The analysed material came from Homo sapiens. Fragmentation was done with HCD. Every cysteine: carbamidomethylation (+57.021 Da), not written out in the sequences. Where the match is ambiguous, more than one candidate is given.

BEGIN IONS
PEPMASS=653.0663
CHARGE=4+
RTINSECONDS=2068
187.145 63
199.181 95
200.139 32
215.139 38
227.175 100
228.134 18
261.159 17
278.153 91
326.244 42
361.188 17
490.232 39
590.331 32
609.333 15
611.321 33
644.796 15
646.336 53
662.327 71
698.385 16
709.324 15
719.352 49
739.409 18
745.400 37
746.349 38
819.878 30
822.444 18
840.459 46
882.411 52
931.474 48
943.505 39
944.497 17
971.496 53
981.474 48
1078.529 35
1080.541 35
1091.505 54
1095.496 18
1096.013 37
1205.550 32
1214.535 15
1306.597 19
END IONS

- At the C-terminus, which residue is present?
  The residue is lysine (K).

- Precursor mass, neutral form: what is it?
  2608.236 Da, where the mass equals 4 times (m/z − 1.00728).

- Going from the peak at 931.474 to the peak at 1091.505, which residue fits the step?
  Gap 160.031: cysteine (C) with carbamidomethylation, residue mass 160.031.

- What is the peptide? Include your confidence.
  {"AATLRPETMFGQTNCWVRPDMK": "99%"}

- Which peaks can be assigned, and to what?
  278.153 -> y2, 1091.505 -> y8, 971.496 -> b9, 646.336 -> y5, 931.474 -> y7, 840.459 -> b8, 943.505 -> a9, 490.232 -> y4, 746.349 -> y12++, 745.400 -> y6, 1205.550 -> y9, 819.878 -> y13++, 1306.597 -> y10, 739.409 -> b7, 822.444 -> b8-H2O, 644.796 -> y10-H2O++, 709.324 -> y11-NH3++

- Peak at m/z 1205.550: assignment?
  The ion observed at m/z 1205.550 is y9. It represents the last 9 residues (NCWVRPDMK), charge 1+.